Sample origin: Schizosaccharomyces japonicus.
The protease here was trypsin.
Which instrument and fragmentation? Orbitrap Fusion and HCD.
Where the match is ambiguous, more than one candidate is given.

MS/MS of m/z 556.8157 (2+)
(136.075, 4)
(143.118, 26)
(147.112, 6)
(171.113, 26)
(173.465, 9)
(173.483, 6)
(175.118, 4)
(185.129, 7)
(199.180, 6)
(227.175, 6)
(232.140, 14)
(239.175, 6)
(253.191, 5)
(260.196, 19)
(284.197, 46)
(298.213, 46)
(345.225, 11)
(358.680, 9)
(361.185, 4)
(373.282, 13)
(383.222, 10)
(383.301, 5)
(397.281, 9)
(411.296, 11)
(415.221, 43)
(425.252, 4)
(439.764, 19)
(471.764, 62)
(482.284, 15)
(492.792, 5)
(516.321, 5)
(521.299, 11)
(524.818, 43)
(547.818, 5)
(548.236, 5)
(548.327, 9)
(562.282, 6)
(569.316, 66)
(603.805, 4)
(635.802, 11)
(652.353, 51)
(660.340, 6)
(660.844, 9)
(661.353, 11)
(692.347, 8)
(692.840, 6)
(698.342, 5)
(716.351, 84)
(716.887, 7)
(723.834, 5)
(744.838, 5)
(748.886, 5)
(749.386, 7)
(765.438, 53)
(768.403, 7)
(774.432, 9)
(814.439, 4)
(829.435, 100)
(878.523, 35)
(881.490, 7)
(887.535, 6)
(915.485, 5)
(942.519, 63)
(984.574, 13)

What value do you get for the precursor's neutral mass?
Multiplying (m/z − 1.00728) by 2 gives a neutral mass of 1111.617 Da.

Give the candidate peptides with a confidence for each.
AVILM(ox)SHLGR
Confidence: almost certain, 99%

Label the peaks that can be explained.
y1 +R = 175.118, y2 +G = 232.140, y3 +L = 345.225, y4 +H = 482.284, y5 +S = 569.316, y6 +M(ox) = 716.351, y6^2+ = 358.680, y7 +L = 829.435, y7^2+ = 415.221, y8 +I = 942.519, y8^2+ = 471.764, y9^2+ +V = 521.299, b2 +AV = 171.113, b3 +I = 284.197, b4 +L = 397.281, b7 +M(ox)SH = 768.403, b8 +L = 881.490, y6-CH4SO = 652.353, y6-H2O = 698.342, y7-CH4SO = 765.438, y7-CH4SO^2+ = 383.222, y8-CH4SO = 878.523, y8-CH4SO^2+ = 439.764, a2 = 143.118, parent-CH4SO^2+ = 524.818, IL-CO internal = 199.180, IL internal = 227.175

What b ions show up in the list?
b2, b3, b4, b7 and b8.